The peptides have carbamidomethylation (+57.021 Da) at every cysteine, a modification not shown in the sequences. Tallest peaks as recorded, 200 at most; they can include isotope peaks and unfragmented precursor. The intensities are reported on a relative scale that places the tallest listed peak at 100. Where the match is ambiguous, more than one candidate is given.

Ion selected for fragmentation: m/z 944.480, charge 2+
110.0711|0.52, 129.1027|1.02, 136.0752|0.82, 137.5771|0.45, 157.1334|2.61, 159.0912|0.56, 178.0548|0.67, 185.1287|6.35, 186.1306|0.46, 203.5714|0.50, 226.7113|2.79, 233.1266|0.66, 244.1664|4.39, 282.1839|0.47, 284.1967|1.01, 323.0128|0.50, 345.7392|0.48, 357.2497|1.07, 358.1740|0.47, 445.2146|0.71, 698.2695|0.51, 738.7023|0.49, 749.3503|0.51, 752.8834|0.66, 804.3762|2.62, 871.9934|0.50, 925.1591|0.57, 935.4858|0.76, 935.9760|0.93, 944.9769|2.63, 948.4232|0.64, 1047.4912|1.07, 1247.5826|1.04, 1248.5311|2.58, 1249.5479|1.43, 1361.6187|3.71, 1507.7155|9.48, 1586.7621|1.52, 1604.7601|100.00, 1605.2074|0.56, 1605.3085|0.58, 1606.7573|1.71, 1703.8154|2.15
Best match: AIVPPYSLCQTGEDLPK (high)
Elemental formula: C84H134N20O27S; Theoretical neutral mass: 1886.9448 Da; Explained intensity: 83%; Protein: OTU domain-containing protein 4 (OTUD4, Q01804); Residues: 678-694; Order not shown by the fragments: A1-I2, P5-Y6, S7-L8, C9-D14, P16-K17
Fragment assignments: 129.1027 (y1-H2O), 136.0752 (imm. Y), 157.1334 (a2), 185.1287 (b2), 186.1306 (b2 M+1), 244.1664 (y2), 284.1967 (b3), 357.2497 (y3), 358.1740 (int(PPY)), 935.4858 (prec-H2O²⁺), 935.9760 (prec-NH3²⁺), 1047.4912 (y9), 1247.5826 (y11), 1507.7155 (y13), 1586.7621 (y14-H2O), 1604.7601 (y14), 1703.8154 (y15)

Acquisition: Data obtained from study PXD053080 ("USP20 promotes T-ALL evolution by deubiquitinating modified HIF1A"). The sample is from Homo sapiens. The proteins were cleaved with trypsin. MS instrument: Orbitrap Exploris 480. Note that fragments of known charge are reported as if singly charged.